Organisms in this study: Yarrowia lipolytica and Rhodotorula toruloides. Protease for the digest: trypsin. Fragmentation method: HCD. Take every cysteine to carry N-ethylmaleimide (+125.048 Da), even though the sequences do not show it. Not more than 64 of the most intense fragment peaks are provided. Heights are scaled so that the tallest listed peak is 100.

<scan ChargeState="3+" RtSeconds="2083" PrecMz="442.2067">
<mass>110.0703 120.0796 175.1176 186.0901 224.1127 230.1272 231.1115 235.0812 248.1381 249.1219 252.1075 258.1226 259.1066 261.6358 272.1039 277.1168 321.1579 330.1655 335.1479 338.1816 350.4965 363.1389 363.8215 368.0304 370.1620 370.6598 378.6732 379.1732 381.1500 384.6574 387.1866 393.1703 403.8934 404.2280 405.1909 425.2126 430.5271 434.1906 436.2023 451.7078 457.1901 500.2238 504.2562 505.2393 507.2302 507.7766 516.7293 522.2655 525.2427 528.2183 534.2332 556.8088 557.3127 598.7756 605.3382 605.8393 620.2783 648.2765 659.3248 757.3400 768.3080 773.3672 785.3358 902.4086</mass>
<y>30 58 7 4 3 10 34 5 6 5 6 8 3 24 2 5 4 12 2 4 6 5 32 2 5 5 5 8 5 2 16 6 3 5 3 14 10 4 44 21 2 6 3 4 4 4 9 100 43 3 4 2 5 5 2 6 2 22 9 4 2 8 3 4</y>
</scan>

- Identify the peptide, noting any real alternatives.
  QFFENHPSYR, 99%

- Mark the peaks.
  175.1176 = y1 | 338.1816 = y2 | 425.2126 = y3 | 522.2655 = y4 | 261.6358 = y4^2+ | 659.3248 = y5 | 330.1655 = y5^2+ | 773.3672 = y6 | 387.1866 = y6^2+ | 902.4086 = y7 | 451.7078 = y7^2+ | 525.2427 = y8^2+ | 350.4965 = y8^3+ | 598.7756 = y9^2+ | 321.1579 = y2-NH3 | 504.2562 = y4-H2O | 505.2393 = y4-NH3 | 378.6732 = y6-NH3^2+ | 516.7293 = y8-NH3^2+ | 258.1226 = b2-H2O | 259.1066 = b2-NH3 | 405.1909 = b3-H2O | 534.2332 = b4-H2O | 648.2765 = b5-H2O | 785.3358 = b6-H2O | 393.1703 = b6-H2O^2+ | 248.1381 = a2 | 436.2023 = precursor-H2O^3+ | 224.1127 = NH-CO internal | 249.1219 = FE-CO internal | 252.1075 = NH internal | 277.1168 = FE internal | 363.1389 = ENH-H2O internal | 381.1500 = ENH internal | 528.2183 = FENH internal | 110.0703 = imm(H) | 120.0796 = imm(F)